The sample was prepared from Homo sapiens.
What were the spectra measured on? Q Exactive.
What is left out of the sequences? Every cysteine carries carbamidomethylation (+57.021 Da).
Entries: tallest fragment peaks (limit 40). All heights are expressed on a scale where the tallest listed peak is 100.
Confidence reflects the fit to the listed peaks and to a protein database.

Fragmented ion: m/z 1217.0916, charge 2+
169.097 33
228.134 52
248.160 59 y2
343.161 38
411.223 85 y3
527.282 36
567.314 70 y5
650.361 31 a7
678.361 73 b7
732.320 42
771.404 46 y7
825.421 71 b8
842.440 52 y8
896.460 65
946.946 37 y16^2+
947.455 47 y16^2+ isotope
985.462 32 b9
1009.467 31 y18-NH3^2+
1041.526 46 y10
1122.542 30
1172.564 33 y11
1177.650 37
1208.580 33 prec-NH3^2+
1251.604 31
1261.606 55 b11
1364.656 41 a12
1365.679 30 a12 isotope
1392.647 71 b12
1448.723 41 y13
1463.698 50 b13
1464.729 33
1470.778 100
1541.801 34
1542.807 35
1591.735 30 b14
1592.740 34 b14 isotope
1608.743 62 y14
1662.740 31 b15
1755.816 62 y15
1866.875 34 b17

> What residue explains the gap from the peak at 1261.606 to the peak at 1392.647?
Observed difference: 131.041. Matching residue: methionine (M). Residue mass: 131.040.

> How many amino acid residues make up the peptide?
The peptide is 22 residues long.

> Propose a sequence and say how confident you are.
{"GLLDAAHFCYLMAQAGFGVYTK": 0.99}